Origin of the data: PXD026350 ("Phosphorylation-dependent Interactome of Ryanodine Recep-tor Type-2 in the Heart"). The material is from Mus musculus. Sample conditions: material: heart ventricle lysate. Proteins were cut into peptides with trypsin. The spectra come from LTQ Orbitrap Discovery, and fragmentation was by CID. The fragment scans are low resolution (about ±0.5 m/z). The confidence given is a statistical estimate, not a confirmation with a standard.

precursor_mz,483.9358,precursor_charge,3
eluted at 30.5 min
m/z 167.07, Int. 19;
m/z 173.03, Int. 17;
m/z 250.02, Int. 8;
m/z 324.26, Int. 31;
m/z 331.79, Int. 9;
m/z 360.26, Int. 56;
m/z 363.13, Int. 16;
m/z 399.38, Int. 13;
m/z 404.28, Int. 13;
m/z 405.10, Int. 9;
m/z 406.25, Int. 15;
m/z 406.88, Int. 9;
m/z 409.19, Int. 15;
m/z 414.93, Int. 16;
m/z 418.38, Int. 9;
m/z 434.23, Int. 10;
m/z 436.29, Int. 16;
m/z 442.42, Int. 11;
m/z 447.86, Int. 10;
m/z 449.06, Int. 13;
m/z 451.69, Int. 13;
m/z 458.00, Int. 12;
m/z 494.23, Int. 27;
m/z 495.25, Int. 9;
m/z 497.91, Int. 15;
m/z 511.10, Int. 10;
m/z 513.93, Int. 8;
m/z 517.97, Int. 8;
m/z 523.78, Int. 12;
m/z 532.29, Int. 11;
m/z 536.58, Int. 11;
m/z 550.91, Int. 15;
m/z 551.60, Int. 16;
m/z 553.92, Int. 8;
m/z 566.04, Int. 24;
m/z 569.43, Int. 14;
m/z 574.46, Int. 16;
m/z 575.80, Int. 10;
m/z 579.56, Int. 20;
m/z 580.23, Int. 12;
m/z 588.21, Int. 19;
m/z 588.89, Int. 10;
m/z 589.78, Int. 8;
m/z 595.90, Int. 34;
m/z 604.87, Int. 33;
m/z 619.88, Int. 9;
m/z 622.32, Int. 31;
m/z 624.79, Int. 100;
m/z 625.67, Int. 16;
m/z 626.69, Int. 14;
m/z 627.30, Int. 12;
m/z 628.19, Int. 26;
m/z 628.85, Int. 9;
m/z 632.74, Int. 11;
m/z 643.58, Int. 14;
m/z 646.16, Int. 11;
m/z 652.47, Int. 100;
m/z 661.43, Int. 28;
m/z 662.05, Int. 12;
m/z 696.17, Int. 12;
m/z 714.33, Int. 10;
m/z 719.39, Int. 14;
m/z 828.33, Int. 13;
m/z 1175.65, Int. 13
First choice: [Carbamidomethyl]-HEGLKNYYLKK
Posterior probability: 60%
Other possibilities: H[Carbamidomethyl]EGLKNYYLKK 25%
Measured neutral mass: 1448.786 Da
Peak identities, assuming the first: 167.07 [a1], 324.26 [b2], 363.13 [b3-H2O], 414.93 [y6^2+], 494.23 [b4], 495.25 [b4 iso1], 588.21 [b9^2+], 622.32 [b5], 628.85 [y10^2+], 643.58 [b10-H2O^2+], 652.47 [b10^2+], 714.33 [y5], 828.33 [y6], 1175.65 [b9]